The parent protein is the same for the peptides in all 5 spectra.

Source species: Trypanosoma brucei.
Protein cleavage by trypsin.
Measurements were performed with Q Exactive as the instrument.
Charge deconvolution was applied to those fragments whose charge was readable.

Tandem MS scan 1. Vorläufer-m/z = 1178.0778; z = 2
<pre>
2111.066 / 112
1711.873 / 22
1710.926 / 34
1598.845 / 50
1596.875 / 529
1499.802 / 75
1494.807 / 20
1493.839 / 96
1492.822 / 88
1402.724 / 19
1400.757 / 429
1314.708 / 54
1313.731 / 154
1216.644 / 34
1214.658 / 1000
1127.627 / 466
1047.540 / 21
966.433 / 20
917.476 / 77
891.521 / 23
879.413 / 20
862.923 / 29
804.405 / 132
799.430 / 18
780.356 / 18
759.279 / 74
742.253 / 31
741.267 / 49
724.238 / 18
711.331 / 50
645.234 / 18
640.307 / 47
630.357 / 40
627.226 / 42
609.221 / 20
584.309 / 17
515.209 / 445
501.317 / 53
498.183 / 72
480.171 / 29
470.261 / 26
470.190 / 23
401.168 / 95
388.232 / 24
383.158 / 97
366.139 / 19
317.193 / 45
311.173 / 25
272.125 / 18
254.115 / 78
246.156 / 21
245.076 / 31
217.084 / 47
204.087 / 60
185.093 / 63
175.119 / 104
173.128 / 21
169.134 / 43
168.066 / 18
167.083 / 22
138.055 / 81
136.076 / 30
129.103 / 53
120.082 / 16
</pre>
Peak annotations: [(175.119, "y1 +R"), (246.156, "y2 +A"), (317.193, "y3 +A"), (388.232, "y4 +A"), (501.317, "y5 +L"), (630.357, "y6 +E"), (804.405, "y7 +C[+71.0371]"), (917.476, "y8 +L"), (1127.627, "y10 +PL"), (1214.658, "y11 +S"), (1313.731, "y12 +V"), (1400.757, "y13 +S"), (1596.875, "y15 +PV"), (1710.926, "y16 +N"), (2111.066, "y20"), (245.076, "b2 +DE"), (645.234, "b6"), (759.279, "b7 +N"), (1047.540, "y20-NH3++"), (498.183, "b5-H2O"), (627.226, "b6-H2O"), (741.267, "b7-H2O"), (742.253, "b7-NH3"), (217.084, "a2"), (167.083, "int. PS-H2O"), (185.093, "int. PS"), (254.115, "int. PSS-H2O"), (272.125, "int. PSS"), (311.173, "int. NPV"), (401.168, "int. EPSS"), (470.261, "int. PVSVS"), (515.209, "int. PSSEN")]
Possible sequences:
#1 DEPSSENPVSVSPLLC[+71.0371]ELAAAR | good

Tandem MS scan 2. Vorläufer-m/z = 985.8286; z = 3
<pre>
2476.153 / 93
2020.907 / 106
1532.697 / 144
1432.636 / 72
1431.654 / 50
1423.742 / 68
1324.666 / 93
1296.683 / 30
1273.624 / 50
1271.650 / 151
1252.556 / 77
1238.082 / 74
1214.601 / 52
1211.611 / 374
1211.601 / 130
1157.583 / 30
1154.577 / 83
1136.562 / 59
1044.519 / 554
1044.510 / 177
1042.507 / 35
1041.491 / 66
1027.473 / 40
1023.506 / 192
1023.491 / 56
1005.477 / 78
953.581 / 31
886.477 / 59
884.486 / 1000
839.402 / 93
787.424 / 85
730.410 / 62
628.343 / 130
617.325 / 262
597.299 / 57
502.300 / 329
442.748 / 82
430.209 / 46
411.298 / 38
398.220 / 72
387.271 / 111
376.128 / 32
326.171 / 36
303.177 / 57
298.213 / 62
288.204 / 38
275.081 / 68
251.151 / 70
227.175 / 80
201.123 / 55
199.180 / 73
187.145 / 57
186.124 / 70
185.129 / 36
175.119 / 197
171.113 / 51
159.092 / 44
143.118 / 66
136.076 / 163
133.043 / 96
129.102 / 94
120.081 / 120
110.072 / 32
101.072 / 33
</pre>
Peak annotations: [(175.119, "y1 +R"), (288.204, "y2 +I"), (387.271, "y3 +V"), (502.300, "y4 +D"), (617.325, "y5 +N[+0.9840]"), (730.410, "y6 +L"), (787.424, "y7 +G"), (884.486, "y8 +P"), (442.748, "y8++"), (1044.510, "y9 +C[+57.0215]"), (1157.583, "y10 +I"), (1214.601, "y11 +G"), (1271.650, "y12 +G"), (1431.654, "y13 +C[+57.0215]"), (1532.697, "y14 +T"), (251.151, "b2 +IH"), (398.220, "b3 +F"), (839.402, "b7"), (1041.491, "b9 +TT"), (1154.577, "b10 +I"), (1211.601, "b11 +G"), (1324.666, "b12 +I"), (1423.742, "b13 +V"), (1027.473, "y9-NH3"), (1023.491, "b9-H2O"), (1136.562, "b10-H2O"), (597.299, "b11-H2O++"), (1296.683, "a12"), (143.118, "int. IG-CO"), (171.113, "int. IG"), (201.123, "int. VT"), (275.081, "int. C[+57.0215]GG"), (376.128, "int. TC[+57.0215]GG"), (110.072, "imm H"), (120.081, "imm F"), (133.043, "imm C(cam)")]
Possible sequences:
#1 IHFNPTETTIGIVTC[+57.0215]GGIC[+57.0215]PGLN[+0.9840]DVIR | firm

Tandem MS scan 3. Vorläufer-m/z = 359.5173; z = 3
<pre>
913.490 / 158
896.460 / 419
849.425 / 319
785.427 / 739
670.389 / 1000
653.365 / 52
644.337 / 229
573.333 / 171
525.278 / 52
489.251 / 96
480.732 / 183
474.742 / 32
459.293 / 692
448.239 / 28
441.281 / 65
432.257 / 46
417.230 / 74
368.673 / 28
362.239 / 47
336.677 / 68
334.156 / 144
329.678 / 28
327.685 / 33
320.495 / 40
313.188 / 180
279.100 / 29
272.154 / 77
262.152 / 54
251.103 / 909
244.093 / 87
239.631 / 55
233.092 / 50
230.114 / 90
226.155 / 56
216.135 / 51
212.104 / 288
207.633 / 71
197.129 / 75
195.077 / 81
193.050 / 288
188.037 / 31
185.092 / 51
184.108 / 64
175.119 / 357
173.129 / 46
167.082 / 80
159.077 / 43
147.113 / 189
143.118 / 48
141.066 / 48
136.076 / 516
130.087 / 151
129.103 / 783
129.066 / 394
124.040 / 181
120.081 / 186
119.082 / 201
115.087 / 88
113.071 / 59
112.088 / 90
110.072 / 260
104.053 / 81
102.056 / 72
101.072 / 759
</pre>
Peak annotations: [(147.113, "y1 +K"), (362.239, "y3 +SK"), (459.293, "y4 +P"), (573.333, "y5 +N"), (670.389, "y6 +P"), (417.230, "y7++ +Y"), (474.742, "y8++ +D"), (129.066, "b2 +GA"), (244.093, "b3 +D"), (129.103, "y1-H2O"), (130.087, "y1-NH3"), (441.281, "y4-H2O"), (653.365, "y6-NH3"), (101.072, "a2"), (313.188, "int. PSK"), (136.076, "imm Y")]
Possible sequences:
#1 GADYPNPSKK | firm

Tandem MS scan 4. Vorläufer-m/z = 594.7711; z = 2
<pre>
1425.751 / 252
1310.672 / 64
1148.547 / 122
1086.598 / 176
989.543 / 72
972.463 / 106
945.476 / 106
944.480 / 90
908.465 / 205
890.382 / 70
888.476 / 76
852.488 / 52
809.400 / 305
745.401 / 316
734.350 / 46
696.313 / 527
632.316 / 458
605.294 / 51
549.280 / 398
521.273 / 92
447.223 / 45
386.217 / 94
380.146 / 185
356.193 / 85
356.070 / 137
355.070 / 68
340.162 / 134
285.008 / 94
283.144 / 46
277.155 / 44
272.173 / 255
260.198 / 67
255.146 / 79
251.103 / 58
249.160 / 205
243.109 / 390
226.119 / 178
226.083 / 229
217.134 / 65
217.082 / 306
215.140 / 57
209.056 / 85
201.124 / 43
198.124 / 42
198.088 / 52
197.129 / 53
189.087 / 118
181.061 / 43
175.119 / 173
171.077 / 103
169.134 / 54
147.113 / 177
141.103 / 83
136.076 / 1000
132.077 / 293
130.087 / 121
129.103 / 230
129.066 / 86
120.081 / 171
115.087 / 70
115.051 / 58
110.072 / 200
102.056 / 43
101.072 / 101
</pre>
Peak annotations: [(175.119, "y1 +R"), (272.173, "y2 +P"), (386.217, "y3 +N"), (549.280, "y4 +Y"), (696.313, "y5 +M[+15.9949]"), (809.400, "y6 +I"), (972.463, "y7 +Y"), (217.082, "b2 +TD"), (380.146, "b3 +Y"), (255.146, "y2-NH3"), (632.316, "y5-CH4SO"), (745.401, "y6-CH4SO"), (908.465, "y7-CH4SO"), (189.087, "a2"), (136.076, "imm Y")]
Possible sequences:
#1 TDYIM[+15.9949]YNPR | firm

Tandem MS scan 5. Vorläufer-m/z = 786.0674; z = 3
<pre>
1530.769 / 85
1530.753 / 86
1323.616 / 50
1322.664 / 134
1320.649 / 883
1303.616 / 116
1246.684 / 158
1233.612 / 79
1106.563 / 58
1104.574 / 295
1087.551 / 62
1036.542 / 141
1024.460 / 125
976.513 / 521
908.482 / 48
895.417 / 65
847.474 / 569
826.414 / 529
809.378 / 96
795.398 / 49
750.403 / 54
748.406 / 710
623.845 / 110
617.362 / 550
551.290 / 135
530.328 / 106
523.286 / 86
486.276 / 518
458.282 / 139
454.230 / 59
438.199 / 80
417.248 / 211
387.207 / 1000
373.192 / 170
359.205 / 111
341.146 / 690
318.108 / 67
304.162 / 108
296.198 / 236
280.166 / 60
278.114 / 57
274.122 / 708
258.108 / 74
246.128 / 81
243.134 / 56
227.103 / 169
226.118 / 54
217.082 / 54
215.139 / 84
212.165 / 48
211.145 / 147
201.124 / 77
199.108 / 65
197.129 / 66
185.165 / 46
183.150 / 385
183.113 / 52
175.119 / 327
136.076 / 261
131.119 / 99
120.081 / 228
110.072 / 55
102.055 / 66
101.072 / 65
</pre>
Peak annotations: [(175.119, "y1 +R"), (304.162, "y2 +E"), (417.248, "y3 +L"), (530.328, "y4 +L"), (617.362, "y5 +S"), (748.406, "y6 +M"), (847.474, "y7 +V"), (976.513, "y8 +E"), (1104.574, "y9 +Q"), (1233.612, "y10 +E"), (1320.649, "y11 +S"), (274.122, "b2 +IC[+57.0215]"), (387.207, "b3 +L"), (486.276, "b4 +V"), (826.414, "b7 +PEN"), (1036.542, "b9 +PI"), (1087.551, "y9-NH3"), (1303.616, "y11-NH3"), (1106.563, "b10-NH3"), (246.128, "a2"), (458.282, "a4"), (183.113, "int. IS-H2O"), (183.150, "int. PI-CO"), (197.129, "int. VP"), (199.108, "int. PE-CO"), (201.124, "int. IS"), (211.145, "int. PI"), (215.139, "int. LE-CO"), (217.082, "int. SE"), (227.103, "int. PE"), (243.134, "int. LE"), (258.108, "int. EQ"), (341.146, "int. PEN"), (373.192, "int. C[+57.0215]LV"), (438.199, "int. PENP"), (454.230, "int. ENPI"), (101.072, "imm Q"), (102.055, "imm E")]
Possible sequences:
#1 IC[+57.0215]LVPENPISEQEVMSLLER | firm

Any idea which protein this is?
ATP-dependent 6-phosphofructokinase (pfk, O15648).

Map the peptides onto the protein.
GADYPNPSKK (36-45), TDYIMYNPR (56-64), DEPSSENPVSVSPLLCELAAAR (67-88), IHFNPTETTIGIVTCGGICPGLNDVIR (91-117), ICLVPENPISEQEVMSLLER (292-311).

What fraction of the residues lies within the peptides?
18% coverage, from 88 of 487 residues.